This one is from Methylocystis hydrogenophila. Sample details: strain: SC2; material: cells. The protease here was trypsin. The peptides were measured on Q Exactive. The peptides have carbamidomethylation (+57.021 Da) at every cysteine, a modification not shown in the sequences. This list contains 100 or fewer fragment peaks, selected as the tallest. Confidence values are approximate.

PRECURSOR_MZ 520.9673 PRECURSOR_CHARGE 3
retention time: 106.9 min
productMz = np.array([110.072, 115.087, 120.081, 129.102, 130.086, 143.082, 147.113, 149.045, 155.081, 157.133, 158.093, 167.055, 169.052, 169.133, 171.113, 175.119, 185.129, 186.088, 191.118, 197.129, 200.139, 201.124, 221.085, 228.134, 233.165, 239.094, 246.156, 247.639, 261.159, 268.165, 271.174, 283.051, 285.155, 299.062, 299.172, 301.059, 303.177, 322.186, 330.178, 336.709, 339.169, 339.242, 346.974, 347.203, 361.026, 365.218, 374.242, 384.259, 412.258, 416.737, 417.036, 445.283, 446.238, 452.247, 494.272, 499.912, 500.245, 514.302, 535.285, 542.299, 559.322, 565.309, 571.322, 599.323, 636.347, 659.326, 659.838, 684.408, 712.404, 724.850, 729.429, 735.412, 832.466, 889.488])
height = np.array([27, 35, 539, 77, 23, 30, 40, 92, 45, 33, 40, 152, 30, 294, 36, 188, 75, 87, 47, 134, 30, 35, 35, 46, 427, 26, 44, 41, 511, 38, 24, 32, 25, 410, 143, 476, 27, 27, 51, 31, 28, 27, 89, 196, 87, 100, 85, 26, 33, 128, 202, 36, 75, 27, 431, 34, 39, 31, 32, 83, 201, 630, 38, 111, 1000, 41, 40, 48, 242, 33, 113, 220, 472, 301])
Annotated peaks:
ion	m/z
int(AA-CO)	115.087
imm F	120.081
int(AA)	143.082
int(GP)	155.081
int(LA-CO)	157.133
y1-NH3	158.093
int(PV-CO)	169.133
int(LG)	171.113
y1	175.119
int(LA)	185.129
int(AN)	186.088
int(PV)	197.129
int(NL-CO)	200.139
int(NL)	228.134
a2	233.165
y2	246.156
y4^2	247.639
b2	261.159
int(LGP)	268.165
int(NLG)	285.155
int(LAN)	299.172
y3-NH3	330.178
y3	347.203
b3	374.242
int(LANL)	412.258
y8^2	416.737
b4	445.283
int(FLAN)	446.238
y4	494.272
b5-NH3	542.299
b5	559.322
y5	565.309
y6	636.347
b7-NH3	712.404
b7	729.429
y7	735.412
y8	832.466
y9	889.488
Call: IFLANLGPVAAFTAR
P(correct): 99%
Formula: C74H117N19O18; Matched intensity: 73%; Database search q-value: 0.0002; Protein: Methylmalonyl-CoA mutase (F7D13_14125, A0ABX6EMB9); Residues: 501-515; Order not shown by the fragments: I1-F2